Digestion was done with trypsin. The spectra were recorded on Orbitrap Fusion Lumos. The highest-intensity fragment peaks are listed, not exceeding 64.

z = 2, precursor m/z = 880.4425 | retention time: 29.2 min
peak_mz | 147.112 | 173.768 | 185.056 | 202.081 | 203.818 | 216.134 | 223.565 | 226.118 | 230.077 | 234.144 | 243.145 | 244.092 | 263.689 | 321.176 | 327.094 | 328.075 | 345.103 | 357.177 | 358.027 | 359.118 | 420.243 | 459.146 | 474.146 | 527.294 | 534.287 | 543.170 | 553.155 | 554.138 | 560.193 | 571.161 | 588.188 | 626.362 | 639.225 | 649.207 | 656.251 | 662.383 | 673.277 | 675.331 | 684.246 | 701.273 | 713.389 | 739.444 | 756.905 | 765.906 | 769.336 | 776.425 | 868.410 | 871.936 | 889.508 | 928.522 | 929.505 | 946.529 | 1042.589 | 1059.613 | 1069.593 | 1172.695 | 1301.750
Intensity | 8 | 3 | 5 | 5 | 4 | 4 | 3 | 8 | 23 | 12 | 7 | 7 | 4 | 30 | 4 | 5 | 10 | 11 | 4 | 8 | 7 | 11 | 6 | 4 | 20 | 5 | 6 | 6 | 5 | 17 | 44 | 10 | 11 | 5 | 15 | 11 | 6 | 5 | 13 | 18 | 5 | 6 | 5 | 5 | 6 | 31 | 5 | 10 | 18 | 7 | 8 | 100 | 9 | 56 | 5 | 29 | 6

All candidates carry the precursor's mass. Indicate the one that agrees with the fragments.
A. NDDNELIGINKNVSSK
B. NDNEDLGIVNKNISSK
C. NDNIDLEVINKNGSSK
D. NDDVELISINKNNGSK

Option: A; peptide: NDDNELIGINKNVSSK.

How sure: confident, 99%
Assignments: y9 = 946.53; y10 = 1059.61; b5 = 588.19; y7 = 776.43; y3 = 321.18; y11 = 1172.70; b2 = 230.08; y5 = 534.29; y8 = 889.51; b6 = 701.27; b5-NH3 = 571.16; b6-NH3 = 684.25; y2 = 234.14; y6 = 662.38; b4 = 459.15; int. NEL = 357.18; b3 = 345.10; parent-NH3²⁺ = 871.94; y10-NH3 = 1042.59; y9-NH3 = 929.51; int. DNE = 359.12; y1 = 147.11; int. NK = 243.15; y4 = 420.24; y9-H2O = 928.52; int. NE = 244.09; a6 = 673.28; y12 = 1301.75; int. DDNE = 474.15; b3-NH3 = 328.08; y14²⁺ = 765.91; y14-H2O²⁺ = 756.91; a2 = 202.08; a5 = 560.19; b3-H2O = 327.09; y2-H2O = 216.13